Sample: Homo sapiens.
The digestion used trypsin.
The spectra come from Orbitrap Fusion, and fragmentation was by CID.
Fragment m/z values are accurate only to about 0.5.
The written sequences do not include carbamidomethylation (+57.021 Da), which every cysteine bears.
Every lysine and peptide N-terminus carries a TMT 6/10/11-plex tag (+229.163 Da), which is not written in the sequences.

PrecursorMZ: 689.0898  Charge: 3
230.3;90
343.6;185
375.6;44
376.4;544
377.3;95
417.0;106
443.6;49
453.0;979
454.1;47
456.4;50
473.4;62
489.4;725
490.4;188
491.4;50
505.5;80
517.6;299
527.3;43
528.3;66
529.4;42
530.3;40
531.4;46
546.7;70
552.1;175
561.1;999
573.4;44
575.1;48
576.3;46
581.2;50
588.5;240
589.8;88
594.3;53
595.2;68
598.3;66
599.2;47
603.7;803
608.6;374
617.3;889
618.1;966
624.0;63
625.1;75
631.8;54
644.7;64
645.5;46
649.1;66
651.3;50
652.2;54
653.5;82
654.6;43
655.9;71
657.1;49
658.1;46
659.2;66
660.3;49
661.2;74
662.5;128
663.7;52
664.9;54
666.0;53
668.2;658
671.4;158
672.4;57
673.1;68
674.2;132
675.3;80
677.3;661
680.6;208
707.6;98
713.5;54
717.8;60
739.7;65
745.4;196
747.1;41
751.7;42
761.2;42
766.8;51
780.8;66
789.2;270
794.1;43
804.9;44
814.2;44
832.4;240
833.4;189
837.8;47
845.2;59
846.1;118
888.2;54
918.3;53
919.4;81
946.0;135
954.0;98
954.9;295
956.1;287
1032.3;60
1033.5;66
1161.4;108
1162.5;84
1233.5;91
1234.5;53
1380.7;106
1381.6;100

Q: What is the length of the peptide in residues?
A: 12 residues long.

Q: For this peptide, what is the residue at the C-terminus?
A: That is lysine (K).

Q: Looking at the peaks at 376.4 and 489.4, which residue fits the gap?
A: Here the gap is 113.0, a match for leucine or isoleucine (L/I) with its residue mass of 113.1.

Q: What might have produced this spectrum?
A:
* TKTDESLFPVLK | 0.99

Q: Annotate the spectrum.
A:
561.1 b6²⁺
453.0 b4²⁺
617.3 b7²⁺
489.4 y2
376.4 y1
608.6 b7-H2O²⁺
789.2 b10²⁺
832.4 y5
588.5 y3
680.6 y10-H2O²⁺
490.4 y2 isotope
343.6 y4²⁺
552.1 b6-H2O²⁺
671.4 b2-NH3
1380.7 b8
417.0 y5²⁺
1381.6 b8 isotope
377.3 y1 isotope
1033.5 b5
473.4 y6²⁺
672.4 b2-NH3 isotope

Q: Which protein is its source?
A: DNA excision repair protein ERCC-5 (ERCC5, P28715), residues 971 to 982.

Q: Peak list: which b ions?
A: b4, b5, b6, b7, b8 and b10.

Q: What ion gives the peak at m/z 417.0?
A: m/z: 417.0 | Ion: y5²⁺ | Description: the last 5 residues (FPVLK), charge 2+

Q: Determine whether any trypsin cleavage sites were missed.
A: 1 missed: after K2.